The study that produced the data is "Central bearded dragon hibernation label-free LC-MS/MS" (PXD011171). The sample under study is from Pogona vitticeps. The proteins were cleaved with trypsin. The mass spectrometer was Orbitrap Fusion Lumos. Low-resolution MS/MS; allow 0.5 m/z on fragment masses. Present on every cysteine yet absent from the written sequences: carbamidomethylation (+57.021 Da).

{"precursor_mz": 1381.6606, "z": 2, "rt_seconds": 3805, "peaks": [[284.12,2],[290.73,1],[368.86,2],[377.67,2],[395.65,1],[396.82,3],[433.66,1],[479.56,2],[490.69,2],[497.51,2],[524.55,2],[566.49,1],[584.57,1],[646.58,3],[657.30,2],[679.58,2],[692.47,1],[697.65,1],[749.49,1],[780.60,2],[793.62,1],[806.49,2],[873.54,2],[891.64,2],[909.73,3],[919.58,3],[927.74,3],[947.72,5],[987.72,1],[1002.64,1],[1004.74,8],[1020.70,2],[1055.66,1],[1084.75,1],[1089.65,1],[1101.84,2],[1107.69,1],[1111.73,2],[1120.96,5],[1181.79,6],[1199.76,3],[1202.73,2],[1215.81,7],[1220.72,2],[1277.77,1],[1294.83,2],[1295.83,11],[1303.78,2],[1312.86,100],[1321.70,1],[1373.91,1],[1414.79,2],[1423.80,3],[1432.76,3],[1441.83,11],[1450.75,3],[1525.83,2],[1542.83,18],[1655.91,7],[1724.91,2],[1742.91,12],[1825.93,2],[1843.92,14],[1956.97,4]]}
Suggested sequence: FSCEPAGGLTSLTEPPNGPGFGVRSDL
Confidence in the match: very high
Other contenders: n/a
Modifications: only the fixed ones
Molecular formula: C120H184N32O41S
Precursor error: +1.8 ppm
Intensity explained: 72%
Bond coverage: 11 of 26
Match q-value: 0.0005
From protein: NADH dehydrogenase [ubiquinone] flavoprotein 2, mitochondrial (NDUFV2, A0A6J0TPX2)
Location: 219-245
Protein's organism: Pogona vitticeps
Measured neutral mass: 2761.307 Da
Peaks accounted for: y(6) (646.58) | a(9) (891.64) | b(9) (919.58) | y(9) (947.72) | y(10) (1004.74) | b(10) (1020.70) | y(12) (1215.81) | y(13)-18 (1294.83) | y(13)-17 (1295.83) | y(13) (1312.86) | y(14)-18 (1423.80) | b(14)-18 (1432.76) | y(14) (1441.83) | b(14) (1450.75) | y(15) (1542.83) | y(16) (1655.91) | y(17) (1742.91) | y(18) (1843.92) | y(19) (1956.97)